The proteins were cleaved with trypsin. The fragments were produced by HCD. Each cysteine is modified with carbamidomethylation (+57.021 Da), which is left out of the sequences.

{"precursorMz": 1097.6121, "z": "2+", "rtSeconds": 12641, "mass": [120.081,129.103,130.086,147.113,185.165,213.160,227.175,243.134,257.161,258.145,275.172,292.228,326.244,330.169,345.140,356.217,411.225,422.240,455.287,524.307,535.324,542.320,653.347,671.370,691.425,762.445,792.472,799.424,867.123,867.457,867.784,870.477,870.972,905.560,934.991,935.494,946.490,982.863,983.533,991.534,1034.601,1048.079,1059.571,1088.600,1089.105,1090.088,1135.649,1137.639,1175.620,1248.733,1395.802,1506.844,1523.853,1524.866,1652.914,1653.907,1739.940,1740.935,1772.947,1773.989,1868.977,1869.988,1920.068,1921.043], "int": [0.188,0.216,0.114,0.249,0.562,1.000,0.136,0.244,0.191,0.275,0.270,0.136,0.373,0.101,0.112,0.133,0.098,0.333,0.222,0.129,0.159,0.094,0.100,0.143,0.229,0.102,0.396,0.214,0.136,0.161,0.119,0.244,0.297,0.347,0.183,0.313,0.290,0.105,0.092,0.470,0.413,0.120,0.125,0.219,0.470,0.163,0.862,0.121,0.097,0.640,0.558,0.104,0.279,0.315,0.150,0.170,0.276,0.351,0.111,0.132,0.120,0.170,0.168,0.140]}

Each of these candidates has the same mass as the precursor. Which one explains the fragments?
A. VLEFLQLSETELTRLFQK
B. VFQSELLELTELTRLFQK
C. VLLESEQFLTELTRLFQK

The peptide is VLLESEQFLTELTRLFQK (C). In terms of matched b and y ions, the counts are 15 for A, 15 for B and 27 for C.

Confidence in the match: 0.99
Interpreted peaks:
m/z 147.113: y(1)
m/z 275.172: y(2)
m/z 422.240: y(3)
m/z 535.324: y(4)
m/z 691.425: y(5)
m/z 792.472: y(6)
m/z 905.560: y(7)
m/z 1034.601: y(8)
m/z 1135.649: y(9)
m/z 1248.733: y(10)
m/z 1395.802: y(11)
m/z 1523.853: y(12)
m/z 1652.914: y(13)
m/z 1739.940: y(14)
m/z 870.477: y(14)²⁺
m/z 1868.977: y(15)
m/z 934.991: y(15)²⁺
m/z 991.534: y(16)²⁺
m/z 1048.079: y(17)²⁺
m/z 213.160: b(2)
m/z 326.244: b(3)
m/z 455.287: b(4)
m/z 542.320: b(5)
m/z 799.424: b(7)
m/z 946.490: b(8)
m/z 1059.571: b(9)
m/z 1920.068: b(16)
m/z 129.103: y(1)-H2O
m/z 130.086: y(1)-NH3
m/z 257.161: y(2)-H2O
m/z 258.145: y(2)-NH3
m/z 1506.844: y(12)-NH3
m/z 524.307: b(5)-H2O
m/z 653.347: b(6)-H2O
m/z 185.165: a(2)
m/z 1088.600: parent-H2O²⁺
m/z 1089.105: parent-NH3²⁺
m/z 227.175: int(LL)
m/z 243.134: int(LE)
m/z 330.169: int(LES)
m/z 345.140: int(SEQ)
m/z 356.217: int(LLE)
m/z 120.081: imm(F)
m/z 870.972: y(14)²⁺ M+1
m/z 935.494: y(15)²⁺ M+1
m/z 1524.866: y(12) M+1
m/z 1653.907: y(13) M+1
m/z 1740.935: y(14) M+1
m/z 1869.988: y(15) M+1